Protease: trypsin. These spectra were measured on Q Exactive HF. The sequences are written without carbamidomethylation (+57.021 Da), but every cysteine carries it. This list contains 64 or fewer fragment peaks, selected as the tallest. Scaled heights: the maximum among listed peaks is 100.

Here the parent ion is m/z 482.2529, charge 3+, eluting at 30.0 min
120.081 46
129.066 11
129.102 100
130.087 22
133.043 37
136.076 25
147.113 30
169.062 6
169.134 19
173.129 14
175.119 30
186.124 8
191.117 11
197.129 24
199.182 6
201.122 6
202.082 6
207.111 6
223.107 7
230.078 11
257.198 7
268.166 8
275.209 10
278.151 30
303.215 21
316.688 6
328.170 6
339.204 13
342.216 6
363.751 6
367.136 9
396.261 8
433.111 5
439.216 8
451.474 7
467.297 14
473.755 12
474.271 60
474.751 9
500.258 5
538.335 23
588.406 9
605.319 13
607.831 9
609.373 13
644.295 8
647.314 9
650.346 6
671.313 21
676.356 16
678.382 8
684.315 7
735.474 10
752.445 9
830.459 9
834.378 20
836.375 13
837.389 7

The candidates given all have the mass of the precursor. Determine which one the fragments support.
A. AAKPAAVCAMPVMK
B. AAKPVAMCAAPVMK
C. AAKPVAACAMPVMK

C

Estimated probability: 99%
Fragment ions: 129.102 is y1-H2O, 474.271 is y4, 133.043 is immonium C(cam), 147.113 is y1, 278.151 is y2, 538.335 is b6, 130.087 is y1-NH3, 676.356 is y6, 467.297 is b5, 339.204 is PVAA internal, 605.319 is y5, 836.375 is y7, 609.373 is b7, 268.166 is PVA internal, 396.261 is AKPV internal, 328.170 is MPV internal